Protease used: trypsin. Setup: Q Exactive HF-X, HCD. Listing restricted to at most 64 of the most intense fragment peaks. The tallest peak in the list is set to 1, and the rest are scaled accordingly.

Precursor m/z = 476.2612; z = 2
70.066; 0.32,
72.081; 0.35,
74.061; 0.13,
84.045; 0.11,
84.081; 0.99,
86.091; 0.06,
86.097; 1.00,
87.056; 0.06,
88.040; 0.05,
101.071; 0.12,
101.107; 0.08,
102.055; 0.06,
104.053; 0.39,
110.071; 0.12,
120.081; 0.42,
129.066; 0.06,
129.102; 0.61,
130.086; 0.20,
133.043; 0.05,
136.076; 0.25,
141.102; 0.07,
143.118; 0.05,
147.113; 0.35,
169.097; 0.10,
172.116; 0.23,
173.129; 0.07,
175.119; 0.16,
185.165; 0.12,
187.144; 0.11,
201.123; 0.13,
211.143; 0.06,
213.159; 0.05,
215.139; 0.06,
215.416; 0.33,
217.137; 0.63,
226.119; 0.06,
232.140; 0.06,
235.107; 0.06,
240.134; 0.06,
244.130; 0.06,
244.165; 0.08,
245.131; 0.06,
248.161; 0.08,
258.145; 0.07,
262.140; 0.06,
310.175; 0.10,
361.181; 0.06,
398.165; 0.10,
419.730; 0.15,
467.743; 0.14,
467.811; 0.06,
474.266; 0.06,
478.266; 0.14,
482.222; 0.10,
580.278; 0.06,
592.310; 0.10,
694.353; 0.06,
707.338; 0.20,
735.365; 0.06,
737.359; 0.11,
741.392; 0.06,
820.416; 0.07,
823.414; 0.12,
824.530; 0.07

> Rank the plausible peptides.
KDILGYDK 0.98

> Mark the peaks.
84.081 imm. K-NH3, 86.097 imm. L/I, 88.040 imm. D, 101.107 a1, 129.102 y1-H2O, 130.086 y1-NH3, 136.076 imm. Y, 147.113 y1, 226.119 b2-H2O, 244.130 b2, 262.140 y2, 467.743 prec-NH3²⁺, 482.222 y4, 823.414 y7

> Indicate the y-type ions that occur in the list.
y1, y2, y4 and y7.

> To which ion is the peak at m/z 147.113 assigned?
Peak m/z 147.113 -> y1: the last residue (K), charge 1+.

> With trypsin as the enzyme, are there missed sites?
1: after K1.

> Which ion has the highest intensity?
The peak at m/z 86.097 comes from imm. L/I, that is, the immonium ion of leucine or isoleucine.